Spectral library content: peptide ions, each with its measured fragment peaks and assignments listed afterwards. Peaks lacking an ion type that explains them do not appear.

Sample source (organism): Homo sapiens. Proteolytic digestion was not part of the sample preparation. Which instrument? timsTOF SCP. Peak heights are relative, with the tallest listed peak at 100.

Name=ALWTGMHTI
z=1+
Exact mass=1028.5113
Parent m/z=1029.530
M/Z | Relative | label
326.128 | 5.8 | internal-GMH
352.201 | 25.9 | y3-H2O
370.155 | 7.5 | internal-MHT
370.212 | 69.2 | y3
427.178 | 25.0 | internal-TGMH
483.240 | 30.3 | y4-H2O
511.267 | 26.4 | b5-H2O
529.275 | 42.7 | b5
540.266 | 25.1 | y5-H2O
558.271 | 75.9 | y5
641.306 | 16.5 | y6-H2O
642.312 | 26.6 | b6-H2O
659.320 | 97.8 | y6
769.382 | 81.9 | a7
779.369 | 14.5 | b7-H2O
797.379 | 100.0 | b7
827.391 | 12.9 | y7-H2O
845.400 | 56.0 | y7
870.437 | 19.9 | a8
880.422 | 8.9 | b8-H2O
898.431 | 75.0 | b8
958.478 | 10.1 | y8
1011.514 | 86.8 | parent-H2O
How sure: 99%